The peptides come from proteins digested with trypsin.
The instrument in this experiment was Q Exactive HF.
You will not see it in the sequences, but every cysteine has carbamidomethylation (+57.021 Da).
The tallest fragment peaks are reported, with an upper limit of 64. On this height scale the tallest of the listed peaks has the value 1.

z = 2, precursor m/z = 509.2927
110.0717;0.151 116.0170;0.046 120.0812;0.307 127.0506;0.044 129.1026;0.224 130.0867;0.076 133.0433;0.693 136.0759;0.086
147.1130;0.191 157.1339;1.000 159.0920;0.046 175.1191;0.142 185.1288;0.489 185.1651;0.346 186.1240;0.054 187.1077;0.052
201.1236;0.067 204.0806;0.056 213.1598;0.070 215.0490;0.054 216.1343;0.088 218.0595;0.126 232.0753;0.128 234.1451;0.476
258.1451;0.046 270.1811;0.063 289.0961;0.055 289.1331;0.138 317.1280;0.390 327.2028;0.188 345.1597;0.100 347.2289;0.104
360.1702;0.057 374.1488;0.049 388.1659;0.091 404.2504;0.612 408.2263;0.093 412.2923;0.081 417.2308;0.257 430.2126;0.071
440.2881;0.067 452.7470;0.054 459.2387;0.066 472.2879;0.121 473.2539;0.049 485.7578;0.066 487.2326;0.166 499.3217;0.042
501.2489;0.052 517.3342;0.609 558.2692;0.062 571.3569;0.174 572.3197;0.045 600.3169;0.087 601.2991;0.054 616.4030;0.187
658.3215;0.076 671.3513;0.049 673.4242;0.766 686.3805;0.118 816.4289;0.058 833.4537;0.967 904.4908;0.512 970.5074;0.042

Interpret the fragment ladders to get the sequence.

From precursor m/z 509.2927 and charge 2+, the neutral mass comes to 1016.571 Da.

y-ion ladder, read starting at the C-terminus, from H2O plus a proton (19.018):
y1 147.1130: +128.0952 = K
y2 234.1451: +87.0321 = S
y3 347.2289: +113.0838 = L/I
y4 404.2504: +57.0215 = G
y5 517.3342: +113.0838 = L/I
y6 616.4030: +99.0688 = V
y7 673.4242: +57.0212 = G
y8 833.4537: +160.0295 = C(+57.02)
y9 904.4908: +71.0371 = A
Final y -> MH+: 113.09 = L/I

b series, N-terminal residue first, counted from a proton (1.007):
b2 185.1288: +184.1215 = a gap that could be A + L/I
b3 345.1597: +160.0309 = C(+57.02)
b ion 501.2489: +156.0892 = a gap that could be R, or G + V
b ion 671.3513: +170.1024 = a gap that could be A + V, or G + L/I
Taking water and the last b ion from MH+ leaves 328.22 = an unread stretch

Match = LACGVIGISK, mass (calc.) = 1016.569 Da. The ladders do not distinguish L from I.

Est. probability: 99%
Matched peaks: 129.1026 (y1-18) | 130.0867 (y1-17) | 133.0433 (immonium C(cam)) | 147.1130 (y1) | 157.1339 (a2) | 185.1288 (b2) | 185.1651 (int VI-28) | 201.1236 (int IS) | 204.0806 (int AC-28) | 213.1598 (int VI) | 216.1343 (y2-18) | 218.0595 (int CG) | 232.0753 (int AC) | 234.1451 (y2) | 258.1451 (int GIS) | 270.1811 (int GVI) | 289.0961 (int ACG) | 317.1280 (int CGV) | 327.2028 (int GVIG) | 345.1597 (b3) | 347.2289 (y3) | 388.1659 (int ACGV) | 404.2504 (y4) | 408.2263 (y8-18^2) | 417.2308 (y8^2) | 430.2126 (int CGVI) | 452.7470 (y9^2) | 473.2539 (a5) | 499.3217 (y5-18) | 501.2489 (b5) | 517.3342 (y5) | 616.4030 (y6) | 671.3513 (b7) | 673.4242 (y7) | 816.4289 (y8-17) | 833.4537 (y8) | 904.4908 (y9)